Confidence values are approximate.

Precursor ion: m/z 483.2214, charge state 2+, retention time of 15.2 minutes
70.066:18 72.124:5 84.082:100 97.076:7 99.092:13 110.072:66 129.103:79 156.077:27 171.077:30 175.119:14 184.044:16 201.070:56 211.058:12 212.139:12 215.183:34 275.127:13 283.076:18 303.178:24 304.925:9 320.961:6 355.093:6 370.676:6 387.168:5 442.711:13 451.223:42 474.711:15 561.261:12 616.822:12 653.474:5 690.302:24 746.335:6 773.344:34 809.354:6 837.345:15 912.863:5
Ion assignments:
84.08: K-NH3 immonium
175.12: y1
212.14: b2-CH4SO
303.18: y2
387.17: b3-H2O
451.22: precursor-CH4SO++
474.71: precursor-NH3++
561.26: y4
690.30: y5
773.34: y6-CH4SO
837.35: y6
Potential peptides:
1) KM[Oxidation]EEEQR, probability 0.90
Modified residues: oxidation on M2 | Chemical formula: C37H64N12O16S | Theoretical neutral mass: 964.4284 Da | Bonds covered: 5 of 6 | Residues the ladder does not order: none

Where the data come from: The sample was taken from Mus musculus. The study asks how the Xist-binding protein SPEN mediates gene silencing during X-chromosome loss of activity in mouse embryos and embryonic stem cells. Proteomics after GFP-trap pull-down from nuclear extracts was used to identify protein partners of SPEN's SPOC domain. Recorded for this sample: material: nuclear extract; extract: GFP-trap immunoprecipitate. The protein sample was treated with trypsin for digestion. Instrument = Q Exactive HF-X; fragmentation = HCD.